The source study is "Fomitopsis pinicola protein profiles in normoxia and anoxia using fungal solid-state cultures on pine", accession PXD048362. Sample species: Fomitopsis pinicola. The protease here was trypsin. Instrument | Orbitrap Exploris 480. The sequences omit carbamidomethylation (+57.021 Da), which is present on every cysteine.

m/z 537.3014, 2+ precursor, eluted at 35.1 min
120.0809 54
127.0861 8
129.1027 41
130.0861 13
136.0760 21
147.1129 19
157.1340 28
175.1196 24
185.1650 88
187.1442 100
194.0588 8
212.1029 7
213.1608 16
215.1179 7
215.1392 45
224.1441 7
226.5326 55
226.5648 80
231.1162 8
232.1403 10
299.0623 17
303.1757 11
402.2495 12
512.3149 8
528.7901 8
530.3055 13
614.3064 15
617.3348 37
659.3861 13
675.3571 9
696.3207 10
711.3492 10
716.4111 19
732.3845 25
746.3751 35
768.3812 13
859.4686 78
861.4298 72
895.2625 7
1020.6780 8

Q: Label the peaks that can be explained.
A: 175.1196 (y1+); 232.1403 (y2+); 530.3055 (y5+); 617.3348 (y6+); 746.3751 (y7+); 859.4686 (y8+); 215.1392 (b2+); 215.1179 (y2-NH3+); 187.1442 (a2+); 528.7901 (p-NH3++)

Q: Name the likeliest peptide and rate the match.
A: TILESGQIGR - secure

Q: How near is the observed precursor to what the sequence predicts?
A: Theoretical m/z = 537.3011, thus error = +0.5 ppm.